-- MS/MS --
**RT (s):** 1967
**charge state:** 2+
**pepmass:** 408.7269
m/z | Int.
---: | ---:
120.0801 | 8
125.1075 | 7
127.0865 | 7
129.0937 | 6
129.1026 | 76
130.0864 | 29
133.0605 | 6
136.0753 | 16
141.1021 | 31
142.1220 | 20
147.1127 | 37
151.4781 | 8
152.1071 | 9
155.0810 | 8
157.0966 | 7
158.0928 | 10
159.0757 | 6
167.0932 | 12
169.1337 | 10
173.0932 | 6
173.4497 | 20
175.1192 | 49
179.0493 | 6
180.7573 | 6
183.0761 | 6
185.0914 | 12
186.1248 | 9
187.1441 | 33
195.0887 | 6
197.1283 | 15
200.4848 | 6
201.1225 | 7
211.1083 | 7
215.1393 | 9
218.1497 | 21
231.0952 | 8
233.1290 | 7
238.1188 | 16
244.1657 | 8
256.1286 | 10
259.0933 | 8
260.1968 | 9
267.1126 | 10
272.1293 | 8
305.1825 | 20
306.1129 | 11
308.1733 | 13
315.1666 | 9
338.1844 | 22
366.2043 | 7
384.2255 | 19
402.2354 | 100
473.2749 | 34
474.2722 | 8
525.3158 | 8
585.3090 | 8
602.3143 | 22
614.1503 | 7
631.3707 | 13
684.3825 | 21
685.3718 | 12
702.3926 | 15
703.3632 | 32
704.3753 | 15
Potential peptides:
#1 LTEAPSAK, probability 99%
Modifications: none
Formula: C35H61N9O13
Precursor mass error: +0.4 ppm
Matched intensity: 47%
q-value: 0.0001
Taxon: Homo sapiens
Precursor neutral mass: 815.439 Da
Assigned peaks:
* 129.1026 = y1-H2O
* 130.0864 = y1-NH3
* 147.1127 = y1
* 187.1441 = a2
* 197.1283 = b2-H2O
* 201.1225 = y2-NH3
* 215.1393 = b2
* 218.1497 = y2
* 238.1188 = int. APS-H2O
* 256.1286 = int. APS
* 305.1825 = y3
* 384.2255 = y4-H2O
* 402.2354 = y4
* 473.2749 = y5
* 602.3143 = y6
* 703.3632 = y7

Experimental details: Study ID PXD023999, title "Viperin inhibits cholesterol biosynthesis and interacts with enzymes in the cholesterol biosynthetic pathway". The sample is from Homo sapiens. Conditions of this sample: strain: HEK293T; material: cells; genotype: 3x-FLAG-viperin overexpression; treatment: anti-FLAG pull-down; extract: anti-FLAG immunoprecipitation. Digestion of the proteins employed trypsin. Data were collected with HCD fragmentation on Orbitrap Fusion.